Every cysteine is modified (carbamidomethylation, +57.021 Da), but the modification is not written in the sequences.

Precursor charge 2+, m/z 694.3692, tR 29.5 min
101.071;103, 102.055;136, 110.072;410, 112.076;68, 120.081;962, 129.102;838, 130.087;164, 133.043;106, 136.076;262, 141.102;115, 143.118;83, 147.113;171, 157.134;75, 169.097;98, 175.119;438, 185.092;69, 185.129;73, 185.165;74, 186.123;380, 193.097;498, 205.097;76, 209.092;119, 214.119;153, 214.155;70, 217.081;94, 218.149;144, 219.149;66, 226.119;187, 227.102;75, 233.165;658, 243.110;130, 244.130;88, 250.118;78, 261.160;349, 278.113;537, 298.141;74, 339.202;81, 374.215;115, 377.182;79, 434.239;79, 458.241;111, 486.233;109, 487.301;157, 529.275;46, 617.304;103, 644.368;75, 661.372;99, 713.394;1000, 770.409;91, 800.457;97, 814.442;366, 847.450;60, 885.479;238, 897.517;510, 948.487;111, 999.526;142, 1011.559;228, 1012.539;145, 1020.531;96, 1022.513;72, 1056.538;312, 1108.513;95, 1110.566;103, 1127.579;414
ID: LFAGNATPELAQR 0.99
Precursor mass error: -1.2 ppm | Intensity explained: 46% | Stretches of unproven order: L1-F2, P8-E9, A11-Q12
Fragment assignments:
713.394	y6
120.081	F immonium
233.165	a2
175.119	y1
1127.579	y11
814.442	y7
261.160	b2
1056.538	y10
885.479	y8
487.301	y4
999.526	y9
102.055	E immonium
243.110	AGN internal
209.092	PE-H2O internal
374.215	y3
486.233	b5-NH3
101.071	Q immonium
434.239	y8-H2O 2+
227.102	PE internal
157.134	LA-CO internal
185.129	LA internal

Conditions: The digest was prepared with trypsin. The mass spectrometer used was Q Exactive HF, with HCD as the fragmentation method.